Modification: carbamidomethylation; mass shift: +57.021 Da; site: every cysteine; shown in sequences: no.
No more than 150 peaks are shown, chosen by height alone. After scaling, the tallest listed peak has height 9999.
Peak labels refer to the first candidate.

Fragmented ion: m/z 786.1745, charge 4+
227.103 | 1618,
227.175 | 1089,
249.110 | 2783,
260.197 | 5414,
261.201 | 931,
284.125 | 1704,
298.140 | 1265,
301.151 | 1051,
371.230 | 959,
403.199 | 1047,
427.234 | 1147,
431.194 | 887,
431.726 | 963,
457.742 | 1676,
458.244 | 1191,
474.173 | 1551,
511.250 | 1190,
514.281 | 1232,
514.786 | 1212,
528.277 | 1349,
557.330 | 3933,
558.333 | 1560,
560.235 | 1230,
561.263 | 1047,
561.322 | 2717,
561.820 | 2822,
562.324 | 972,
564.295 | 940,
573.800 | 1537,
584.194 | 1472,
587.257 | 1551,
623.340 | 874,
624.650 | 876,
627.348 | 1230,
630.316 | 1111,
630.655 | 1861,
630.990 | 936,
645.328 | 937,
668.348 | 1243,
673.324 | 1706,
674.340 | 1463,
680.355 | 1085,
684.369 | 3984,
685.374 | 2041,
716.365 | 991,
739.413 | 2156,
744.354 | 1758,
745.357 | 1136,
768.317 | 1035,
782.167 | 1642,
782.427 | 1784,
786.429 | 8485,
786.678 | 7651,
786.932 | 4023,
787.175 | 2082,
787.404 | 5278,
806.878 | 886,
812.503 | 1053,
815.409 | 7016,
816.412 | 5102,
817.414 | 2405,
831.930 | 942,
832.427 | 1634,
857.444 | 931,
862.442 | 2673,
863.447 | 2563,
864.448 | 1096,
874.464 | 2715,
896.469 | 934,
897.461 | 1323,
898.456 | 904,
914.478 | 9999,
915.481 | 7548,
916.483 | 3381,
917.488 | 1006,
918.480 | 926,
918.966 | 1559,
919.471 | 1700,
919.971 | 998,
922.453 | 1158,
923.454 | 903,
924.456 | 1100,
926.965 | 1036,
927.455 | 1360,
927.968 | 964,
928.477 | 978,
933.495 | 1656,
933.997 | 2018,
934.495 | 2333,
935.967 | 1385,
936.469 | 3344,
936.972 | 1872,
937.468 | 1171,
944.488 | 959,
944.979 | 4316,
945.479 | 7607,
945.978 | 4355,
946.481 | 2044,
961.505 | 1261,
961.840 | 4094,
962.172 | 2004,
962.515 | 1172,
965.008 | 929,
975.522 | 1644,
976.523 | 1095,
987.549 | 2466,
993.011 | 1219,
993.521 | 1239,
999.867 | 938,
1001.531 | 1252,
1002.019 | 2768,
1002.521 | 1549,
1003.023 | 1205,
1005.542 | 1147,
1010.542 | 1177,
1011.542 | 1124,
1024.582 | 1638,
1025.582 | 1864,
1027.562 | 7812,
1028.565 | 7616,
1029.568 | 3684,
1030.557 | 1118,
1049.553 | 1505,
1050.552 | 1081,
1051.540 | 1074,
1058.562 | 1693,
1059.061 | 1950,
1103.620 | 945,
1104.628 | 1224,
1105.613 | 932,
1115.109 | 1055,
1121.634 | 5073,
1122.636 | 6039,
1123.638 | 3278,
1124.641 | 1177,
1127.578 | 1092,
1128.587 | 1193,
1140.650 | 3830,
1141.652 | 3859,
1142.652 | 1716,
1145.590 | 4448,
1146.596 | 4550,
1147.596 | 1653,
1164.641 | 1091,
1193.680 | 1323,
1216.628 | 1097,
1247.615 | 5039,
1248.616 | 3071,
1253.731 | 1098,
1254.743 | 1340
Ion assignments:
mz,ion
227.103,int. PE
227.175,int. LI
260.197,y2
261.201,y2 13C
284.125,b3-NH3
298.140,int. PAE
301.151,b3
371.230,y3-H2O
431.194,int. PEGF
457.742,b9++
458.244,b9++ 13C
511.250,b5-NH3
514.281,b10++
514.786,b10++ 13C
528.277,b5
557.330,y5
558.333,y5 13C
561.322,y10++
561.820,b11-H2O++
562.324,b11-H2O++ 13C
584.194,int. PEGFE(+23.96)
627.348,b6
630.316,y17+++
630.655,y17+++ 13C
630.990,y17+++ 13C2
684.369,b7
685.374,b7 13C
812.503,y7
815.409,b8
816.412,b8 13C
817.414,b8 13C2
831.930,y15++
832.427,y15++ 13C
862.442,b24+++
896.469,b9-H2O
897.461,b9-NH3
914.478,b9
915.481,b9 13C
916.483,b9 13C2
917.488,b9 13C3
918.480,b26+++
918.966,b17++
919.471,b17++ 13C
919.971,b17++ 13C2
935.967,y17-H2O++
936.469,y17-NH3++
936.972,y17-NH3++ 13C
937.468,y17-NH3++ 13C2
944.979,y17++
945.479,y17++ 13C
945.978,y17++ 13C2
946.481,y17++ 13C3
961.505,b27+++
961.840,b27+++ 13C
962.172,b27+++ 13C2
962.515,b27+++ 13C3
993.011,y18-NH3++
993.521,y18-NH3++ 13C
1001.531,y18++
1002.019,b19-H2O++
1002.521,b19-H2O++ 13C
1003.023,b19-H2O++ 13C2
1010.542,b10-NH3
1011.542,b10-NH3 13C
1024.582,y9
1025.582,y9 13C
1027.562,b10
1028.565,b10 13C
1029.568,b10 13C2
1049.553,y19-NH3++
1103.620,y10-H2O
1104.628,y10-H2O 13C
1105.613,y20-H2O++
1121.634,y10
1122.636,b11-H2O
1123.638,b11-H2O 13C
1124.641,b11-H2O 13C2
1140.650,b11
1141.652,b11 13C
1142.652,b11 13C2
1253.731,b12
1254.743,b12 13C
Best match: KGDLNVGMVLILPEGFELAPPDRVPAEIK + an aluminium ion in place of three protons (+23.958 Da) (site open) [fairly confident]
Protein match: Cytochrome f (petA, P23577); Residues: 97-125

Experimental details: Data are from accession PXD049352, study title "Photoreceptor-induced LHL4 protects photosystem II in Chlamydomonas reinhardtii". Organism: Chlamydomonas reinhardtii. Proteins were digested with trypsin. The instrument used was Orbitrap Exploris 480.